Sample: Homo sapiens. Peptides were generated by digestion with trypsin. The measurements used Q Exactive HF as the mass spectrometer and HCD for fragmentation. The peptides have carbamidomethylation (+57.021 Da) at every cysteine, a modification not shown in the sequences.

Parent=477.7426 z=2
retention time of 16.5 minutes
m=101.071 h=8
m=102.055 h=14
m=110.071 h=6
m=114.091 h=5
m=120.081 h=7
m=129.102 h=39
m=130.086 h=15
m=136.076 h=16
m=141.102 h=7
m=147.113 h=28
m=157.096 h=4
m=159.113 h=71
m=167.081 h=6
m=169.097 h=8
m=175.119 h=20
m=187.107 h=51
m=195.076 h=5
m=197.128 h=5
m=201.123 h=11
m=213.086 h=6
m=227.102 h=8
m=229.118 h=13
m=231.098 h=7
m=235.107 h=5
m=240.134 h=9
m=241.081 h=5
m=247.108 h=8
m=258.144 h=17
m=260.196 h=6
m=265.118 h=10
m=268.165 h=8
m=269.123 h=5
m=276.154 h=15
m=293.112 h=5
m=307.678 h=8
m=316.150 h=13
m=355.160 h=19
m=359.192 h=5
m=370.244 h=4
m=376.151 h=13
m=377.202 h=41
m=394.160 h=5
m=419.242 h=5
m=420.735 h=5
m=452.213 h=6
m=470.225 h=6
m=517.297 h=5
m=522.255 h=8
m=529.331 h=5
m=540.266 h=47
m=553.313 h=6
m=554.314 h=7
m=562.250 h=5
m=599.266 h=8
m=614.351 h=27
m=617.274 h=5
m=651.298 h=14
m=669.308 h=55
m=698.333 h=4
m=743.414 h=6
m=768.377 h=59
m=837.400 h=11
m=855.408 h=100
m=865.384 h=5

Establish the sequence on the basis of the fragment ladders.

Charge 2+ and m/z 477.7426 put the neutral mass of the precursor at 953.471 Da.

y series, C-terminal end first, starting from the mass of water plus a proton (19.018):
y1 147.113: +128.095 = K
y2 276.154: +129.041 = E
y3 377.202: +101.048 = T
y4 540.266: +163.064 = Y
y5 669.308: +129.042 = E
y6 768.377: +99.069 = V
y7 855.408: +87.031 = S
Going from the last y ion to the whole peptide (MH+): 99.07 = V

With a calculated mass of 953.471 Da, VSVEYTEK is the matched peptide.

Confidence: 99%
Peak labels: 147.113 y1, 276.154 y2, 377.202 y3, 540.266 y4, 669.308 y5, 768.377 y6, 855.408 y7, 187.107 b2, 129.102 y1-H2O, 130.086 y1-NH3, 258.144 y2-H2O, 359.192 y3-H2O, 522.255 y4-H2O, 651.298 y5-H2O, 837.400 y7-H2O, 169.097 b2-H2O, 268.165 b3-H2O, 159.113 a2, 201.123 int. VE-CO, 213.086 int. TE-H2O, 229.118 int. VE, 231.098 int. TE, 247.108 int. YT-H2O, 265.118 int. YT, 293.112 int. EY, 316.150 int. SVE, 376.151 int. EYT-H2O, 394.160 int. EYT, 102.055 immonium E, 136.076 immonium Y